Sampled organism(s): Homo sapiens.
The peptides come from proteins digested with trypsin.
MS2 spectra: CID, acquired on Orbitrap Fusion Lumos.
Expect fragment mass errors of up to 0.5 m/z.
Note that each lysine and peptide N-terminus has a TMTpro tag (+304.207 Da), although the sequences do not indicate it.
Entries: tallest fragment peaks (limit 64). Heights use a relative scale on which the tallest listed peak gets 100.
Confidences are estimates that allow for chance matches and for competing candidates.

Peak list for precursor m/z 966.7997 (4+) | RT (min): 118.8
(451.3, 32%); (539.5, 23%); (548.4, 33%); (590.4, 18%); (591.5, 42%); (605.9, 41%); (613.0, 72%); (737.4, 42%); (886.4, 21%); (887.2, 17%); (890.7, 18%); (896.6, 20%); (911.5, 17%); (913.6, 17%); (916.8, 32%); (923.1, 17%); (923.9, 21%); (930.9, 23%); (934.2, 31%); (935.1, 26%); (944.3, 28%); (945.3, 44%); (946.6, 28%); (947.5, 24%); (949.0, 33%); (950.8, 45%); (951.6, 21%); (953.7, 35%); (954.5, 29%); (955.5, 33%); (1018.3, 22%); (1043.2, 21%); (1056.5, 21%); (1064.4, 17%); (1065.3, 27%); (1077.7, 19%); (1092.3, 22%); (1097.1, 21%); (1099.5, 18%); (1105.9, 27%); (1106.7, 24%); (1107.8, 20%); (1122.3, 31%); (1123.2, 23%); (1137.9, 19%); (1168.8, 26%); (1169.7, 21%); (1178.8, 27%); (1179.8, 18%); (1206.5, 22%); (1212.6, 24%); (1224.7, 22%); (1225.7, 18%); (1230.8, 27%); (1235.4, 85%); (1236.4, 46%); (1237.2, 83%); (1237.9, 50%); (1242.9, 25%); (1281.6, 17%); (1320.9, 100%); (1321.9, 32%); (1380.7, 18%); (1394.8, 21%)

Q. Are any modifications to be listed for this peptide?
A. The answer is no.

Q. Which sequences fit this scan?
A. EGVFPDNFAVQINELDKDFPKPK
Posterior probability: 0.99

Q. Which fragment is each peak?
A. 1320.9 [b(18)(2+)], 613.0 [y(5)(2+)], 737.4 [b(4)], 548.4 [y(2)], 451.3 [y(1)], 1122.3 [y(11)(2+)], 944.3 [y(8)(2+)], 1178.8 [y(12)(2+)], 1065.3 [y(10)(2+)], 1242.9 [y(13)(2+)], 539.5 [y(4)(2+)], 1224.7 [y(5)], 1077.7 [y(4)], 590.4 [b(3)], 1380.7 [b(10)], 1225.7 [y(5)+i], 1281.6 [b(9)]

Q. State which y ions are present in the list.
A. y1, y2, y4, y5, y8, y10, y11, y12 and y13.